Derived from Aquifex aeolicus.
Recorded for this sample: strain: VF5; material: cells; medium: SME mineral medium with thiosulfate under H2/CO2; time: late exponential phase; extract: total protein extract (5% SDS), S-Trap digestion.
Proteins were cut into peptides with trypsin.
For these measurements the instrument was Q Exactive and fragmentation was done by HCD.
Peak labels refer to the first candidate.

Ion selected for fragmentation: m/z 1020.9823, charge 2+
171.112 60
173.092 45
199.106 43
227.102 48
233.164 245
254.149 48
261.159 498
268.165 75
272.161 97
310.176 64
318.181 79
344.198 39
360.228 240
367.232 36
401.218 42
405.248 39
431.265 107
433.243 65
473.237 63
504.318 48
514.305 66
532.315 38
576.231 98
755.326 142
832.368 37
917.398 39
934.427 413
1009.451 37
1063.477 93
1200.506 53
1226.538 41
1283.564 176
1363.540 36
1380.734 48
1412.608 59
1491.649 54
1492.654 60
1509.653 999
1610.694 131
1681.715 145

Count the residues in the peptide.
The peptide is 17 residues long.

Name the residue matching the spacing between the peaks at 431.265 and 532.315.
The difference is 101.050, which corresponds to threonine (T), residue mass 101.048.

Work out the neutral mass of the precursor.
The expression (m/z − 1.00728) × 2 evaluates to 2039.950 Da.

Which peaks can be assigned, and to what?
y_2 +YK 310.176, y_3 +Y 473.237, y_7 934.427, y_8 +E 1063.477, y_9 +Y 1226.538, y_10 +G 1283.564, y_11 +E 1412.608, y_12 +P 1509.653, y_12++ 755.326, y_13 +T 1610.694, y_14 +A 1681.715, b_2 +LF 261.159, b_3 +V 360.228, b_4 +A 431.265, b_5 +T 532.315, y_7-NH3 917.398, y_12-H2O 1491.649, y_12-NH3 1492.654, y_14-H2O++ 832.368, b_5-H2O 514.305, a_2 233.164, a_5 504.318, int VA 171.112, int AT 173.092, int TP 199.106, int PE 227.102, int VAT-H2O 254.149, int VAT 272.161, int FVA 318.181, int PEGYE 576.231

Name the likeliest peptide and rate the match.
1. LFVATPEGYEPNSYYYK (confidence 99%)

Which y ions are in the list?
y2, y3, y7, y8, y9, y10, y11, y12, y13 and y14.

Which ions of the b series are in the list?
b2, b3, b4 and b5.